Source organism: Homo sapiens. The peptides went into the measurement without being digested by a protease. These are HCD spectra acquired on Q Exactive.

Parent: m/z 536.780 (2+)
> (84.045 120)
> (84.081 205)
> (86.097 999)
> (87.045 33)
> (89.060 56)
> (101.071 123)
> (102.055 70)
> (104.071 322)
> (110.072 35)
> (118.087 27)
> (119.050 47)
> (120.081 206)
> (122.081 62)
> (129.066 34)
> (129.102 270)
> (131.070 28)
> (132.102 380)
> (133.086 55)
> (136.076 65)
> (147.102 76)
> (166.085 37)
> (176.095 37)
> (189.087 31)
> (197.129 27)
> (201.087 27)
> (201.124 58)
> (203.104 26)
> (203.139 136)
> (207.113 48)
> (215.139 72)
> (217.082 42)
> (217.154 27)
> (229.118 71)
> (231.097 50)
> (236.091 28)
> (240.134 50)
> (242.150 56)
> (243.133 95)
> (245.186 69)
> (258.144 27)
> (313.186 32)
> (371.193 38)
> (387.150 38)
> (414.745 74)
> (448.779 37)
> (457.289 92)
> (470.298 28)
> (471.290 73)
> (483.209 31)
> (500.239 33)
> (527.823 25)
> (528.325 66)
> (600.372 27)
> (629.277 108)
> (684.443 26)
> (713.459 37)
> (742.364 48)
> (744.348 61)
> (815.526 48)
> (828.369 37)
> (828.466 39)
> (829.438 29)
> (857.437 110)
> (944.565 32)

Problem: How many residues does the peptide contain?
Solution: Length: 9 residues.

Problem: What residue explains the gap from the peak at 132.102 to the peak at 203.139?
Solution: The gap amounts to 71.037; the matching residue is alanine (A) at residue mass 71.037.

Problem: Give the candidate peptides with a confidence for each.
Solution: LEQEELQAL (prob. 99%)

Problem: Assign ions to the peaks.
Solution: {"84.045": "E-H2O immonium", "86.097": "L/I immonium", "101.071": "Q immonium", "102.055": "E immonium", "132.102": "y1", "203.139": "y2", "215.139": "a2", "243.133": "b2", "313.186": "y3-H2O", "371.193": "b3", "387.150": "int. EQE", "483.209": "b4-NH3", "500.239": "b4", "629.277": "b5", "742.364": "b6"}
Looks chimeric with: KETLKIDIL/2 at m/z 536.83, with y2 245.186, b2 258.144, b5 600.372, b6 713.459, y7 815.526, y8 944.565